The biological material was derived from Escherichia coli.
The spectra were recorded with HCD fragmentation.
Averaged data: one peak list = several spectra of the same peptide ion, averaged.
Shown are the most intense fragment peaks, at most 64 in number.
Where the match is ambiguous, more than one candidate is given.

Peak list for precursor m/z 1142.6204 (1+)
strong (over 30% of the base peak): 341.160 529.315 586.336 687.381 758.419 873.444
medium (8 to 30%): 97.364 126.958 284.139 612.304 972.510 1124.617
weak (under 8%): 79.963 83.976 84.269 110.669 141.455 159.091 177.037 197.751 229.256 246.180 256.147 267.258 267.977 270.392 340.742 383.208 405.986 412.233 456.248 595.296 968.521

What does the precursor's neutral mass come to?
1141.613 Da, the result of (m/z minus 1.00728) times 1.

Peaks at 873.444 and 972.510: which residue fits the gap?
gap=99.066; residue=valine (V); residue mass=99.068

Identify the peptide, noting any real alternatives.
{"GLVN(+0.98)ATGPWVK": "very high, 99%"}

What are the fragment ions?
159.091 -> Imm-W, 246.180 -> y2, 256.147 -> int(PW-CO), 284.139 -> int(PW), 341.160 -> int(GPW), 383.208 -> int(PWV), 456.248 -> b5, 529.315 -> y4, 586.336 -> y5, 687.381 -> y6, 758.419 -> y7, 873.444 -> y8, 972.510 -> y9, 1124.617 -> precursor-H2O

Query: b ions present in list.
b5.

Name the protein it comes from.
Aerobic glycerol-3-phosphate dehydrogenase (glpD, P13035), residues 201 to 211.

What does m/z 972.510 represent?
It is y9 at m/z 972.510: the last 9 residues (VNATGPWVK), charge 1+.